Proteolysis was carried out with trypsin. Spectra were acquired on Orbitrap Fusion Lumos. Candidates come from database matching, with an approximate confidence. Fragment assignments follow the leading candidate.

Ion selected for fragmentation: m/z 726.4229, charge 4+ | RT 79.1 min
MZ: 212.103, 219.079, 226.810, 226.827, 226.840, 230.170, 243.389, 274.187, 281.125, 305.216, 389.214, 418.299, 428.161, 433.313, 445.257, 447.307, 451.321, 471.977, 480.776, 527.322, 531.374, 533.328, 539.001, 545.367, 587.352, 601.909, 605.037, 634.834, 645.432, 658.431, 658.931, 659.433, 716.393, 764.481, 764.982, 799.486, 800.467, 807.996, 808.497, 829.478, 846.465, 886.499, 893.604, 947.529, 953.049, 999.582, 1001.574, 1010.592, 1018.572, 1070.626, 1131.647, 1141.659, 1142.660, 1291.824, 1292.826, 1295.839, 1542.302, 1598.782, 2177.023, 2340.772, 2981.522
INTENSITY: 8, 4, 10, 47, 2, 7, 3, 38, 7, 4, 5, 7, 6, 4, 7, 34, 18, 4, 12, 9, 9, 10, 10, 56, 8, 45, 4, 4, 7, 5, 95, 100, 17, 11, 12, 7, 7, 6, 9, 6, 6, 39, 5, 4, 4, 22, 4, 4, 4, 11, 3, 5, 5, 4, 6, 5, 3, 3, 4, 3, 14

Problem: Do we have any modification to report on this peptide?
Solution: Yes, this peptide has a TMTpro tag on the N-terminus, a TMTpro tag on K2 and oxidation on M11.

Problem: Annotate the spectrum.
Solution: 659.43 [b7^2+i] | 658.93 [b7^2] | 545.37 [b5^2] | 601.91 [b6^2] | 886.50 [y8] | 274.19 [y2] | 447.31 [b3^2] | 999.58 [y9] | 716.39 [y6] | 764.98 [b9^2+i] | 1070.63 [y10] | 764.48 [b9^2] | 808.50 [b10^2+i] | 587.35 [y5] | 212.10 [int. NP] | 799.49 [b10-NH3^2] | 808.00 [b10^2] | 829.48 [y7] | 1142.66 [y11+i] | 1141.66 [y11] | 389.21 [y3] | 893.60 [b3] | 305.22 [whole tag] | 219.08 [int. M(ox)A]

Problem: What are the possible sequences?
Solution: (tmtpro)-GK(tmtpro)VPVINPNSM(ox)AALGIEVVDVR
Reliability: very strong, 99%